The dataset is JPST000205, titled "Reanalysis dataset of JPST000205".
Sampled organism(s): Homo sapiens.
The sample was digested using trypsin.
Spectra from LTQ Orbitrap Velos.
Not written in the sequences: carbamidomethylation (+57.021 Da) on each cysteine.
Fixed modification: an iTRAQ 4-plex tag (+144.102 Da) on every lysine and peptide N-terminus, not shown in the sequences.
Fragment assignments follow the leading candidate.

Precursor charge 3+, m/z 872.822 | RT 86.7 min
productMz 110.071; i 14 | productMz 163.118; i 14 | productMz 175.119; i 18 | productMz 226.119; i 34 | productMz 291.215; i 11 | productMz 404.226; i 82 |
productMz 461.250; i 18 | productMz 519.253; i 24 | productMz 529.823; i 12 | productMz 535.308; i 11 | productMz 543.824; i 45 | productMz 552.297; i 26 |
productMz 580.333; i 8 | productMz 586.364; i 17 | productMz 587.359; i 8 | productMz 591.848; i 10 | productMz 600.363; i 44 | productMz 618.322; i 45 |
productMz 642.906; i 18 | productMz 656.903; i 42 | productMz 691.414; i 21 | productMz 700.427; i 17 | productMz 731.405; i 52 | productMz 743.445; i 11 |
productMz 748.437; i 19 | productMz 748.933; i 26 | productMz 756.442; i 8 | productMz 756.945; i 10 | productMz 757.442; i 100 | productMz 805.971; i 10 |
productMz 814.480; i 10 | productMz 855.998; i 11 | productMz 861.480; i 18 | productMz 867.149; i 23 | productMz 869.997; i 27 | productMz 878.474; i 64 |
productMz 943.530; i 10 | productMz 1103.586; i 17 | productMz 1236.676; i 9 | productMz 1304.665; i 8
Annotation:
175.12: y1 +R
404.23: y4 +GAT
519.25: y5 +D
618.32: y6 +V
731.41: y7 +I
878.47: y8 +F
1103.59: y10 +PQ
552.30: y10++
1304.67: y12 +SN
543.82: b6++
600.36: b7++ +L
656.90: b8++ +L
757.44: b10++ +SN
805.97: b11++ +P
870.00: b12++ +Q
943.53: b13++ +F
586.36: b2-NH3
535.31: b6-NH3++
591.85: b7-NH3++
691.41: b9-H2O++
748.44: b10-H2O++
748.93: b10-NH3++
867.15: p-NH3+++
226.12: internal PQ
587.36: b2-NH3 isotope
Top hit: WKRPTELLSNPQFIVDGATR (secure, 99%)
Elemental formula: C113[13C]6H190N32[15N]2O32; Matched intensity: 81%; Protein's organism: Homo sapiens; Neutral mass: 2615.444 Da; Order not shown by the fragments: W1-E6, S9-N10, G17-T19